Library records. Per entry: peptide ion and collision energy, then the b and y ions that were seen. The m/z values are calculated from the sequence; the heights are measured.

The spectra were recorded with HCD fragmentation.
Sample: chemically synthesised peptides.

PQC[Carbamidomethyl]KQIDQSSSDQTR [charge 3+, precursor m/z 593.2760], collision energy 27
226.119 313 b(2)
321.655 40 b(5)²⁺
378.197 121 b(6)²⁺
386.149 34 b(3)
390.678 26 y(7)²⁺
404.225 221 y(3)
435.711 671 b(7)²⁺
454.707 50 y(8)²⁺
499.740 166 b(8)²⁺
514.244 42 b(4)
519.252 94 y(4)
543.256 150 b(9)²⁺
568.763 50 y(10)²⁺
606.284 380 y(5)
642.303 41 b(5)
687.801 133 b(12)²⁺
693.316 487 y(6)
696.839 86 y(12)²⁺
755.387 117 b(6)
776.855 999 y(13)²⁺
780.348 737 y(7)
840.884 206 y(14)²⁺
870.414 129 b(7)
908.407 378 y(8)
1023.434 309 y(9)

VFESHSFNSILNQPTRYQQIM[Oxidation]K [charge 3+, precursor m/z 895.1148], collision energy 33
147.113 386 y(1)
247.144 798 b(2)
294.148 999 y(2)
376.187 308 b(3)
407.232 300 y(3)
463.219 84 b(4)
518.230 95 b(9)²⁺
535.291 94 y(4)
574.772 91 b(10)²⁺
590.811 122 y(9)²⁺
600.278 399 b(5)
663.349 151 y(5)
687.310 461 b(6)
711.862 82 y(11)²⁺
834.378 94 b(7)
925.483 140 y(15)²⁺
948.421 241 b(8)
999.017 158 y(16)²⁺
1035.453 446 b(9)
1042.533 485 y(17)²⁺
1075.027 253 b(18)²⁺
1083.562 111 y(8)
1111.063 185 y(18)²⁺
1139.056 488 b(19)²⁺
1148.537 276 b(10)
1180.614 475 y(9)
1195.598 145 b(20)²⁺
1219.100 195 y(20)²⁺
1261.621 240 b(11)
1375.664 139 b(12)
1422.716 170 y(11)
1503.723 113 b(13)

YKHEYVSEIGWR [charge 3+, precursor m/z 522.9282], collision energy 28
175.119 218 y(1)
266.156 108 y(4)²⁺
292.166 37 b(2)
361.169 55 b(5)²⁺
361.198 71 y(2)
374.193 97 y(6)²⁺
410.703 267 b(6)²⁺
418.220 999 y(3)
454.219 119 b(7)²⁺
505.259 193 y(8)²⁺
518.740 278 b(8)²⁺
531.304 667 y(4)
558.267 82 b(4)
575.282 145 b(9)²⁺
638.309 49 y(10)²⁺
660.346 266 y(5)
721.330 143 b(5)
747.378 636 y(6)
820.399 142 b(6)
846.447 73 y(7)
907.431 42 b(7)
1036.473 190 b(8)

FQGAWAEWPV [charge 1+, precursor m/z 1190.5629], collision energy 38
215.139 695 y(2)
276.134 794 b(2)
333.156 999 b(3)
404.193 258 b(4)
590.272 99 b(5)
661.309 127 b(6)

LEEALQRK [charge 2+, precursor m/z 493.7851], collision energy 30
147.113 999 y(1)
243.134 357 b(2)
303.214 87 y(2)
372.177 89 b(3)
372.722 172 y(6)²⁺
431.272 92 y(3)
437.243 269 y(7)²⁺
544.357 215 y(4)
615.394 309 y(5)
744.436 781 y(6)
873.479 243 y(7)

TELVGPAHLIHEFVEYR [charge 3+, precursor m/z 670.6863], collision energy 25
175.119 12 y(1)
231.098 464 b(2)
338.182 72 y(2)
344.182 373 b(3)
443.250 81 b(4)
459.756 3 b(9)²⁺
467.225 14 y(3)
490.235 30 y(7)²⁺
500.271 24 b(5)
546.777 7 y(8)²⁺
566.293 16 y(4)
584.827 19 b(11)²⁺
603.319 12 y(9)²⁺
649.349 22 b(12)²⁺
671.849 55 y(10)²⁺
707.367 12 y(11)²⁺
713.362 36 y(5)
722.883 12 b(13)²⁺
755.894 255 y(12)²⁺
772.417 9 b(14)²⁺
784.404 999 y(13)²⁺
805.420 5 b(8)
833.939 546 y(14)²⁺
836.938 27 b(15)²⁺
842.404 40 y(6)
890.481 495 y(15)²⁺
918.504 5 b(9)
955.002 10 y(16)²⁺
979.463 44 y(7)
1031.588 15 b(10)
1092.547 29 y(8)
1205.631 17 y(9)
1342.690 4 y(10)

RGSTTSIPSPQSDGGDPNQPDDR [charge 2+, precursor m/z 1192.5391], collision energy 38
175.119 282 y(1)
290.146 390 y(2)
301.162 18 b(3)
405.173 18 y(3)
502.226 76 y(4)
590.289 24 b(6)
703.373 74 b(7)
841.380 999 y(7)
1070.450 109 y(10)
1314.628 236 b(13)
1543.698 269 b(16)
1681.705 20 y(16)